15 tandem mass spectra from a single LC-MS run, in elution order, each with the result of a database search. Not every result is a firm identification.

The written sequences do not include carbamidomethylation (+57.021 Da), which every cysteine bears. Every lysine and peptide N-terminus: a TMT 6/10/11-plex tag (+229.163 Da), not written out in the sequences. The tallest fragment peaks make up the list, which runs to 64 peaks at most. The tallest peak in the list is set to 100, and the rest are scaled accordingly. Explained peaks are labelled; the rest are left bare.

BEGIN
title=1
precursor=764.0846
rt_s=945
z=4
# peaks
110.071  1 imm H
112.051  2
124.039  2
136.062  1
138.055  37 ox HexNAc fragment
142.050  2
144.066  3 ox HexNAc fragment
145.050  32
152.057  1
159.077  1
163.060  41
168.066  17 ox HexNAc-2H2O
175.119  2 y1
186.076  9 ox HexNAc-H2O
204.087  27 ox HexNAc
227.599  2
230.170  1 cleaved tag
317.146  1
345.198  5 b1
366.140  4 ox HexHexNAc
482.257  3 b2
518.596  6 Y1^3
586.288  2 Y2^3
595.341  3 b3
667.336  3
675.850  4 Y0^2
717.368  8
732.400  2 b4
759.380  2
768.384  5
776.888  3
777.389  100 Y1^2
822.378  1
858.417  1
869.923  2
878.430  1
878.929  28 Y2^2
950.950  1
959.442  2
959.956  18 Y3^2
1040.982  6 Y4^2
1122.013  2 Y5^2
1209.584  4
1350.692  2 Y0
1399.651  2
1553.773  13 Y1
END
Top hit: DHIHCLGNR, glycosylated (about 1703 Da of glycan, composition uncertain)
Est. probability: 0.90
Other contenders: nothing close

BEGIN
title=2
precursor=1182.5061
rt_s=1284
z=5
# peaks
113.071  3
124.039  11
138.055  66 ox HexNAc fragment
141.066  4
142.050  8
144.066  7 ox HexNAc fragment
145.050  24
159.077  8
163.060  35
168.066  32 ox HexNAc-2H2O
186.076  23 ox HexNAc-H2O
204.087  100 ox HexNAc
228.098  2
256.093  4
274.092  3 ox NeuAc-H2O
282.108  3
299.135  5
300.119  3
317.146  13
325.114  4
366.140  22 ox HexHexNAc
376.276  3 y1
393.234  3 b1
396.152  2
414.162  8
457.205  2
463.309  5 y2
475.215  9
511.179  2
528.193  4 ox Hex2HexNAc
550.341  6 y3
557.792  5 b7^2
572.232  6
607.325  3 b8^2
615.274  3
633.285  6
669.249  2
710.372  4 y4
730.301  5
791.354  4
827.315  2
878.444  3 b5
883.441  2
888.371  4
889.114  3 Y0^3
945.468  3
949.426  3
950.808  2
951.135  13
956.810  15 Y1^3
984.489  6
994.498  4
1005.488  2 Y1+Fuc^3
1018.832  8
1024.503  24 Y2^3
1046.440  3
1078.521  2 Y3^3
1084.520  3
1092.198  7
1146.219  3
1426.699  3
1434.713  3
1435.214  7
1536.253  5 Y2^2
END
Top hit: YPHNHHVVNNTLEGNCSSK, glycosylated (about 3243 Da of glycan, composition uncertain)
Est. probability: 0.90
Other contenders: nothing close

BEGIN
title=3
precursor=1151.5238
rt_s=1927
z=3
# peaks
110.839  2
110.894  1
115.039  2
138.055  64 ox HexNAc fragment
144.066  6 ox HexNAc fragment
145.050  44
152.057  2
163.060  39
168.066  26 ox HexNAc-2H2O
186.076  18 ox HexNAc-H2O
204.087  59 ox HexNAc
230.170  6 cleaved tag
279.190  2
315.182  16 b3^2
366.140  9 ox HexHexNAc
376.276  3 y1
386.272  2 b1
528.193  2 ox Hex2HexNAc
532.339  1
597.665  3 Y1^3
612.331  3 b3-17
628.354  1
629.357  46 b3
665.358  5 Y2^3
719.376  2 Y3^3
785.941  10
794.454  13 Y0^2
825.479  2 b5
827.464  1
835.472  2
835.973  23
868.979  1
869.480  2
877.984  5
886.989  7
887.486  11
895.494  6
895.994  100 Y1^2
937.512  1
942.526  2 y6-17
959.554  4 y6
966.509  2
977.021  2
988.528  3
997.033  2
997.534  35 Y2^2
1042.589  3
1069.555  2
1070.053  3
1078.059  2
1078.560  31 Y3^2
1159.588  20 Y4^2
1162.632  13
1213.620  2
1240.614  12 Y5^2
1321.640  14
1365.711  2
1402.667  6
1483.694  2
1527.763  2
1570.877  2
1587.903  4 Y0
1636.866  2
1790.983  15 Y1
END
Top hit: RQDPVSWN(HexNAc2Hex9)K
Est. probability: 0.90
Other contenders: nothing close
Error: +6.4 ppm | Explained intensity: 69% | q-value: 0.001 | Protein: Sucrase-isomaltase, intestinal (Mgam, A0A571BF69) | Protein's organism: Mus musculus | Order taken from the database: Q2-D3, P4-V5, S6-N8

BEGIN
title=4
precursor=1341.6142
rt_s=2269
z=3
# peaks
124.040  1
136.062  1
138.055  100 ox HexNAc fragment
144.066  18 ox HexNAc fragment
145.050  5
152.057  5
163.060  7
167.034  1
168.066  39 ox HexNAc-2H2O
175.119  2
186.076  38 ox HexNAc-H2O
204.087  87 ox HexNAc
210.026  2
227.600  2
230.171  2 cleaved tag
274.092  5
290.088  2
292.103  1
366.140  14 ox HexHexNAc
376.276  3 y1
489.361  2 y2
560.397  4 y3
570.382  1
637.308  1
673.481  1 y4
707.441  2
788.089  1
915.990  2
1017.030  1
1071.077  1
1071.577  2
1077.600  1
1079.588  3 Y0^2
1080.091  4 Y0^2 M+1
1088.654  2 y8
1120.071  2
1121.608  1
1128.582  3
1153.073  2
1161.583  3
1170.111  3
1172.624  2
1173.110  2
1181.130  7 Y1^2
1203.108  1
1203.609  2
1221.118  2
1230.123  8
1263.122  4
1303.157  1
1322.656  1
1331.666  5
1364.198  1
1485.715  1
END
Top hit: SMAGSGHNVSQEAIAIK carrying about 1865 Da of N-glycan of unsettled composition
Est. probability: 0.90
Other contenders: nothing close

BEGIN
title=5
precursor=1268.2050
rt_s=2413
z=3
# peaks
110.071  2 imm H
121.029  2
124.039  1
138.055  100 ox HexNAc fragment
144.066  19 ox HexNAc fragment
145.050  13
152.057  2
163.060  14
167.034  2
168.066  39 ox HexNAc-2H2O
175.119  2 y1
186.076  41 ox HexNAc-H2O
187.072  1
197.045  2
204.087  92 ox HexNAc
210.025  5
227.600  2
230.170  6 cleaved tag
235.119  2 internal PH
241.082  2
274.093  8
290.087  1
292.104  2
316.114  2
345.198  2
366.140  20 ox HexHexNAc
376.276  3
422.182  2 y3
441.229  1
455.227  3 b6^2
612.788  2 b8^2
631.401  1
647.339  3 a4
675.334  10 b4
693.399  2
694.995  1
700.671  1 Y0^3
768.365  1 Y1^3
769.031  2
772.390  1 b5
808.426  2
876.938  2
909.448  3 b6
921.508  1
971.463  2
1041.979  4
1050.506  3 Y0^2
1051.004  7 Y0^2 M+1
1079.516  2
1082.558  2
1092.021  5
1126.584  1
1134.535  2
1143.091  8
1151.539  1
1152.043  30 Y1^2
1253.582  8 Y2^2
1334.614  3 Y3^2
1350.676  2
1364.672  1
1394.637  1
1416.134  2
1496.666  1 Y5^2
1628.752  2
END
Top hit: GVCEPHWEVQNISCR, glycosylated (about 1703 Da of glycan, composition uncertain)
Est. probability: 0.90
Other contenders: nothing close

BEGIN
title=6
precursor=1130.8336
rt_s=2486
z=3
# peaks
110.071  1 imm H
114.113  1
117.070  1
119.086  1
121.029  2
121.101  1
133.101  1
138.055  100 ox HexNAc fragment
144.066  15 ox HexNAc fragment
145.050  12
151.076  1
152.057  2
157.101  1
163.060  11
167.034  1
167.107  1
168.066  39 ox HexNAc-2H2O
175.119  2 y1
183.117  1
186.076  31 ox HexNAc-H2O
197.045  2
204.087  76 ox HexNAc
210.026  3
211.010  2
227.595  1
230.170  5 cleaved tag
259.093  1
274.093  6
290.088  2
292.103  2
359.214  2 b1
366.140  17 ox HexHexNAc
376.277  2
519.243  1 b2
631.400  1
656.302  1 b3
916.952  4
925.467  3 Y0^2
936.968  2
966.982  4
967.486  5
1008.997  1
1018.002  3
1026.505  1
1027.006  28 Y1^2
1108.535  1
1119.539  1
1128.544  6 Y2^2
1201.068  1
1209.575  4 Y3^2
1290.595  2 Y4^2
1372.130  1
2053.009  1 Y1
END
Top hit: ECHTIQNYTLWR carrying about 1541 Da of N-glycan of unsettled composition
Est. probability: 0.90
Other contenders: nothing close

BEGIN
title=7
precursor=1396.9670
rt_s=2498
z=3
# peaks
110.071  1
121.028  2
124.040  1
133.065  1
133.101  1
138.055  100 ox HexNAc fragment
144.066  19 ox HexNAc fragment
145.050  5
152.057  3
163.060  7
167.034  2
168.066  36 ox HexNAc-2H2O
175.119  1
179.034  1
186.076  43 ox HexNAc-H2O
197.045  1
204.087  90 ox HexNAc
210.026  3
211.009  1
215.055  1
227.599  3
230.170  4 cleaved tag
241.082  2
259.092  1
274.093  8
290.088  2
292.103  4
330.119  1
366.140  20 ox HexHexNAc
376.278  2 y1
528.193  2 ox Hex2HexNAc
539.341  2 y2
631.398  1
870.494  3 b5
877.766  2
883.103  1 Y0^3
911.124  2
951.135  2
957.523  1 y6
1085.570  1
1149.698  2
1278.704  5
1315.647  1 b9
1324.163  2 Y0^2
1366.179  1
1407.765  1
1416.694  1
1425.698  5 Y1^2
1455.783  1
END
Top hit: LRNPCTSEQNCTSPFSYK carrying about 1541 Da of N-glycan of unsettled composition, taking the precursor as the M+1 isotope peak
Est. probability: 0.90
Other contenders: nothing close

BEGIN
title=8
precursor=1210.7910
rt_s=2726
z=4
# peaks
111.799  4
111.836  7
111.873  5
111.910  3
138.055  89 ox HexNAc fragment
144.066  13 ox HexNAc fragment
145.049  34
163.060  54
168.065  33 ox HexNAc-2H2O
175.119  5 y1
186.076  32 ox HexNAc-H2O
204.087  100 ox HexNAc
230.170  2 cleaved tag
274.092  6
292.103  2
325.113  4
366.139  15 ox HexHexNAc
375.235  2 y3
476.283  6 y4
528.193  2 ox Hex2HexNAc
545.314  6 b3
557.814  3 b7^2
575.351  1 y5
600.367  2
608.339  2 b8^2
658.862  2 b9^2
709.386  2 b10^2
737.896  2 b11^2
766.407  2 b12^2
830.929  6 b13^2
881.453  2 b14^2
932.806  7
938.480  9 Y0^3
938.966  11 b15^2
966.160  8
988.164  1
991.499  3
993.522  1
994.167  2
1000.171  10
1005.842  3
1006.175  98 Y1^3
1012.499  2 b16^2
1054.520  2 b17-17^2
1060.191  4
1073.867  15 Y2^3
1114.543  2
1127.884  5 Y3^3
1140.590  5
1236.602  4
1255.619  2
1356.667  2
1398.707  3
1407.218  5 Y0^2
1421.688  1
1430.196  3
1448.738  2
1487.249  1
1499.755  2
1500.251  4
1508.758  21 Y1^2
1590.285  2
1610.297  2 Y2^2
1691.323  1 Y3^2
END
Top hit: SLDRHLYTTTGGETDFTNVTSLR carrying about 2027 Da of N-glycan of unsettled composition
Est. probability: 0.90
Other contenders: nothing close

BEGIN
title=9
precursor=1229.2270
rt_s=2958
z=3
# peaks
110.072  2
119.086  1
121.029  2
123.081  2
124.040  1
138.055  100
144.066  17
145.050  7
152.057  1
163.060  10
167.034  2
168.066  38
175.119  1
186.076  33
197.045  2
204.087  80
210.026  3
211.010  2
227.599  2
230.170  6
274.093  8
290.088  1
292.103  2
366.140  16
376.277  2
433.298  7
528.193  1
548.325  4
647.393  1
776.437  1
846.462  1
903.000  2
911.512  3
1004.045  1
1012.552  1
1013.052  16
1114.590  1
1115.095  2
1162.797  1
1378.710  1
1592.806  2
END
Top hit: no peptide assigned

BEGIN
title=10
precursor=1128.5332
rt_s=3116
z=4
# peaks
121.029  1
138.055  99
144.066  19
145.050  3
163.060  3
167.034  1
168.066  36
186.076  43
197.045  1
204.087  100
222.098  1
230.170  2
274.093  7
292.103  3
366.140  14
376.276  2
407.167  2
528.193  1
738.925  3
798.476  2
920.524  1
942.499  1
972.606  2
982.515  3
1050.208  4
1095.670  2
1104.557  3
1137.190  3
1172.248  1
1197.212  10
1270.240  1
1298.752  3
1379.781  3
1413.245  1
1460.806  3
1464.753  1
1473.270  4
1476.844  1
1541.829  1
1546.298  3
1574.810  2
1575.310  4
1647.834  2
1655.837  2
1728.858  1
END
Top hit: no reliable match

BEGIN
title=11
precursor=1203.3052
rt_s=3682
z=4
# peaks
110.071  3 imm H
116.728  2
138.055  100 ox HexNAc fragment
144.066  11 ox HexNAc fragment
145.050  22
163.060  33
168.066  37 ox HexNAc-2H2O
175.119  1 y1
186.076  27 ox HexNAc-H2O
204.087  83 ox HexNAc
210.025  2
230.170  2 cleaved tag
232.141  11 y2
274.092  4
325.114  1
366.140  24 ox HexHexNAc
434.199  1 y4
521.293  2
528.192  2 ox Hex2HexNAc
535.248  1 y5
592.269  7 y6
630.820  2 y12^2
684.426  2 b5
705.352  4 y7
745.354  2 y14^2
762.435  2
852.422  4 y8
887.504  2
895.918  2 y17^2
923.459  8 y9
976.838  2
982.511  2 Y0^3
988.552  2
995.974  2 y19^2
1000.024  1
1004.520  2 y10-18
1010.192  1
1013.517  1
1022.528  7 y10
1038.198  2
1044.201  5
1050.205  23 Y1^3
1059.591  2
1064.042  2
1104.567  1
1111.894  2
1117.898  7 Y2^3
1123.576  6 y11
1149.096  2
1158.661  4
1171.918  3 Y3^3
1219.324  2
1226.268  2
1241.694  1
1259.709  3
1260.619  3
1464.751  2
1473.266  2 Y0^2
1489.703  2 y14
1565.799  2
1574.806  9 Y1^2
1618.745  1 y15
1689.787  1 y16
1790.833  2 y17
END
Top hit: GGLNLTAVTVTAENDHTVAFLGTSDGR with an N-glycan of about 1865 Da, composition not settled
Est. probability: 0.90
Other contenders: nothing close

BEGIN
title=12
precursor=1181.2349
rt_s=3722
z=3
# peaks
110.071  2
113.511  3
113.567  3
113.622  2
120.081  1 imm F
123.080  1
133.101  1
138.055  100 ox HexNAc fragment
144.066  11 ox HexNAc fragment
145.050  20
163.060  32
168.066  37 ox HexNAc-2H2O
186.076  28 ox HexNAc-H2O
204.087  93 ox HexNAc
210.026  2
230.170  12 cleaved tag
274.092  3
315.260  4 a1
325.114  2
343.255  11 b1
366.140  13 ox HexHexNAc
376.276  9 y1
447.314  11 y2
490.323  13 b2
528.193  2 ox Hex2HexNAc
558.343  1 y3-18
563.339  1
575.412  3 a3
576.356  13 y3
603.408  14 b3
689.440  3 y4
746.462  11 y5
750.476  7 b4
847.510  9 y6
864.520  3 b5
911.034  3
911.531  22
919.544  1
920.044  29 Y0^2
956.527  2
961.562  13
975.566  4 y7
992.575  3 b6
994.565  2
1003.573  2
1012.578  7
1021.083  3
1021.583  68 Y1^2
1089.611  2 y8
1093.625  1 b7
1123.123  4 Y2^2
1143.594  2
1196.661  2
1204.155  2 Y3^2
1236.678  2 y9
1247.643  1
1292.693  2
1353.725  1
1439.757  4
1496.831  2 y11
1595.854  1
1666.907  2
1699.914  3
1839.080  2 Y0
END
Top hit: IFIFNQTGIEAK with an N-glycan of about 1703 Da, composition not settled
Est. probability: 0.90
Other contenders: nothing close

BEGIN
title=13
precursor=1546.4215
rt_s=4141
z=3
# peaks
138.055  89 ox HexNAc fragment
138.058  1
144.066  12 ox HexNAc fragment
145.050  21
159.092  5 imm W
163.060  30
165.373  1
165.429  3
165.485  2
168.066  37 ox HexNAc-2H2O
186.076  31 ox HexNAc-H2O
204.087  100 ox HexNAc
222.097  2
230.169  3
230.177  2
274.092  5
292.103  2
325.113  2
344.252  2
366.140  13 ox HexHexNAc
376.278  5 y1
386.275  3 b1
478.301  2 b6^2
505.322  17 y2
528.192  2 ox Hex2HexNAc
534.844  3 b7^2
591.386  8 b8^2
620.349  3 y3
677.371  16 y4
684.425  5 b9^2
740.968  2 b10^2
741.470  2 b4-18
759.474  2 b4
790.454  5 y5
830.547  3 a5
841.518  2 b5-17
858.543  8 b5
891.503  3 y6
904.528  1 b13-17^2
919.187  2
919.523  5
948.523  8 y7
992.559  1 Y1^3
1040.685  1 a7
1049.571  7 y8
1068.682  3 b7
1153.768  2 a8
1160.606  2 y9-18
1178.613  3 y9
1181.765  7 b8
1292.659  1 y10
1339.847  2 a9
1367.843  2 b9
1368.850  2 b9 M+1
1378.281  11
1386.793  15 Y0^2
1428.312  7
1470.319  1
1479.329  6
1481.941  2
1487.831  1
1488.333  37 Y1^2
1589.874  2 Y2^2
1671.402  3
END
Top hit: RPYIVPILWLNETGTIGDEK, glycosylated (about 1865 Da of glycan, composition uncertain)
Est. probability: 0.90
Other contenders: nothing close

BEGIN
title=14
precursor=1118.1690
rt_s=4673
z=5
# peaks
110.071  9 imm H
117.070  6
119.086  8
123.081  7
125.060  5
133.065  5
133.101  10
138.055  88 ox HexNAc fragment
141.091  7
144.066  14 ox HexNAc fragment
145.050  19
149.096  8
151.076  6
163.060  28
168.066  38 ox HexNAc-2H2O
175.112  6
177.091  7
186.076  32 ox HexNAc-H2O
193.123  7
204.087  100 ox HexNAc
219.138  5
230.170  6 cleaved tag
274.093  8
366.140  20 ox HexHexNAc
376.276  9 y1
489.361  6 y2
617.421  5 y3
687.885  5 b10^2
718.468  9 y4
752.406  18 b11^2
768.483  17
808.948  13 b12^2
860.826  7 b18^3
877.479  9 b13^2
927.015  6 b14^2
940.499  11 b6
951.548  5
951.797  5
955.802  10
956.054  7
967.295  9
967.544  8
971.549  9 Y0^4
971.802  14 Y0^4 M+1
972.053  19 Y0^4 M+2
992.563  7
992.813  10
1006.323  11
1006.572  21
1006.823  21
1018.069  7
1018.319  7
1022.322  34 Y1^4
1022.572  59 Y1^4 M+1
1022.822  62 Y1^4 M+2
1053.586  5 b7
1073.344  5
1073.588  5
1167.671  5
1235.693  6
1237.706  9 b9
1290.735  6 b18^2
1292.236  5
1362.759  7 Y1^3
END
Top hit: YVYVADILAHEIHVLEKQPNM(ox)NLTQLK carrying about 1703 Da of N-glycan of unsettled composition, taking the precursor as the M+1 isotope peak
Est. probability: 0.90
Other contenders: nothing close

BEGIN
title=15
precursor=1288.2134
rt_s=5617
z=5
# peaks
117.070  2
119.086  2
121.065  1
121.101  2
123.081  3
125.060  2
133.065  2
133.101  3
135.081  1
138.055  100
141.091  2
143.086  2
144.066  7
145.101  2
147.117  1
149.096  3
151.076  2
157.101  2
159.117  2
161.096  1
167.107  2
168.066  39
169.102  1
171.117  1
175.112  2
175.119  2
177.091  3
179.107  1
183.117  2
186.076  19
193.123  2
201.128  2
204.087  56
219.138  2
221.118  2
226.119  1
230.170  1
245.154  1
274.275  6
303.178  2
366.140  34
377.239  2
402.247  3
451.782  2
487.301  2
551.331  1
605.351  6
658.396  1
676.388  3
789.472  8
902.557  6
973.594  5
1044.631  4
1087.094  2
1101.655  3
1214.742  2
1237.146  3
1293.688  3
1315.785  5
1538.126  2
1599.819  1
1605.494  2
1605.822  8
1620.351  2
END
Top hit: no confident match

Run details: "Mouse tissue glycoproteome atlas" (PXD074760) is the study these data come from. The sample is from Mus musculus. This study builds a tissue-resolved N-glycoproteome and proteome atlas of adult male and female C57BL/6N mice across 19 tissues to find sex-linked glycosylation differences. For each tissue, digests from five male and five female mice plus a pooled reference were TMT11plex-labelled, then analysed as HILIC-enriched glycopeptide and unenriched peptide fractions. Conditions of this sample: strain: C57BL/6N; material: small intestine; extract: glycopeptide enriched (ZIC-HILIC); sex: 5 male and 5 female mice plus pooled reference in one TMT set. For digestion, trypsin was used. The instrument in this experiment was Orbitrap Exploris 240; ions were fragmented by HCD.